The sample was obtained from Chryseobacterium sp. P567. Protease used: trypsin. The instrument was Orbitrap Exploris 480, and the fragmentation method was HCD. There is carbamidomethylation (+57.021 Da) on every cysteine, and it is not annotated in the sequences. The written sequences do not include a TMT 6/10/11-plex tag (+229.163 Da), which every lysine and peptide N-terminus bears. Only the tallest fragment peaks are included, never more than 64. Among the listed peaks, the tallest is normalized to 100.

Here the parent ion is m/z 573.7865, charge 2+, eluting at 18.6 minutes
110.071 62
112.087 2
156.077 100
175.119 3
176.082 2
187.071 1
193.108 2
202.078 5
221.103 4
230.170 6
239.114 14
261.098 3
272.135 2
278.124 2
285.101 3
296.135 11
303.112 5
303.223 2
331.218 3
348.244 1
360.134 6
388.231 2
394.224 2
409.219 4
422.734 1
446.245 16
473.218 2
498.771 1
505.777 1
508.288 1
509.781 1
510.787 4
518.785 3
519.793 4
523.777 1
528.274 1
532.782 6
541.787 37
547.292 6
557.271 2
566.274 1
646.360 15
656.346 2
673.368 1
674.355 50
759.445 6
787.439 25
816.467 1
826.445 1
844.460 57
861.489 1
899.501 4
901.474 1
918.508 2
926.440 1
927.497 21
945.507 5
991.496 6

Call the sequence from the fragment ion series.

The precursor at m/z 573.7865 with charge 2+ has a neutral mass of 1145.558 Da.

For the y series, read from the C-terminus and start from water plus a proton (19.018):
y1 156.077: +137.059 = H
y2 303.112: +147.035 = M(+15.99)
y3 360.134: +57.022 = G
y4 473.218: +113.084 = L/I
The last y ion falls 673.35 short of MH+, which corresponds to an unread stretch

b series, reading in from the N-terminus, initial value a proton (1.007):
b1 331.218: +330.211 = T with the terminal +229.16
b2 446.245: +115.027 = D
b4 674.355: +228.110 = a gap that fits D + L/I, or E + V, or M + P (order open)
b5 787.439: +113.084 = L/I
b6 844.460: +57.021 = G
b7 991.496: +147.036 = M(+15.99)
(MH+ - H2O) less the final b ion: 137.06 = H

So far the sequence reads TD(228.110 Da)LGM(+15.99)H, with masses in place of the unread parts. Any L could be I.

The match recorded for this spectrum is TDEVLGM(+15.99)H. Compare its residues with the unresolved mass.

228.110: EV, 228.111 by calculation
Peptide mass: 1145.559 Da (calculated).

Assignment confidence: 0.99
Interpreted peaks: 110.071 (Imm-H), 156.077 (y1), 230.170 (intact tag), 239.114 (y2-CH4SO), 285.101 (y2-H2O), 296.135 (y3-CH4SO), 303.112 (y2), 303.223 (a1), 331.218 (b1), 360.134 (y3), 409.219 (y4-CH4SO), 446.245 (b2), 473.218 (y4), 508.288 (y5-CH4SO), 541.787 (precursor-CH4SO++), 547.292 (a3), 557.271 (b3-H2O), 646.360 (a4), 656.346 (b4-H2O), 674.355 (b4), 759.445 (a5), 787.439 (b5), 816.467 (a6), 826.445 (b6-H2O), 844.460 (b6), 927.497 (b7-CH4SO), 991.496 (b7)